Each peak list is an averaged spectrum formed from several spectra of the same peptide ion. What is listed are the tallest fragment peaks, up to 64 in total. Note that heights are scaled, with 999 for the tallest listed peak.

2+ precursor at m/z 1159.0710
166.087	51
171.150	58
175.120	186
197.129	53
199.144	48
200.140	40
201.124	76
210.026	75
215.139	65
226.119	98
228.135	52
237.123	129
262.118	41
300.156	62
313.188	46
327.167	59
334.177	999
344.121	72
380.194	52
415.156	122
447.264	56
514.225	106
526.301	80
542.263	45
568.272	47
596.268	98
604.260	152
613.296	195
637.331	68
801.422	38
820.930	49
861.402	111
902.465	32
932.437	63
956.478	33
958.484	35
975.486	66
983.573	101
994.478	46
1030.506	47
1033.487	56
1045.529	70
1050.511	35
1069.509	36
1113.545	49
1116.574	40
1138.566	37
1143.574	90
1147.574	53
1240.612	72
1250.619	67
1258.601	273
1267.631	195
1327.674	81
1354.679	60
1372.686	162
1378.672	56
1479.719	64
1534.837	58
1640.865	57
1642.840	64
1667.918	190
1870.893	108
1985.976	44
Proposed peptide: VVNDNAPQTAKEPDYLDIPAF
Probability: 99%
Competing matches: none found
Mods: none
Theoretical neutral mass: 2316.1274 Da
Explained intensity: 48%
Protein: Cell division protein FtsZ (ftsZ, P0A9A6)
Residues: 357-377
Species: Escherichia coli
Residues the ladder does not order: D4-N5, P7-T9, A10-K11, P13-D14, Y15-D17
Peak assignments: y1 at 166.087, a2 at 171.150, b2 at 199.144, y2 at 237.123, b3 at 313.188, internal PQT at 327.167, y3 at 334.177, internal NDN at 344.121, internal NDNA at 415.156, y4 at 447.264, internal PQTAK at 526.301, b5 at 542.263, b6-NH3 at 596.268, internal PDYLD at 604.260, b6 at 613.296, y18-NH3++ at 994.478, y9 at 1050.511, b11 at 1138.566, b12-NH3 at 1250.619, b12 at 1267.631, y12 at 1378.672, b14 at 1479.719, b17 at 1870.893

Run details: The sample originates from Escherichia coli. MS2 fragmentation method: HCD.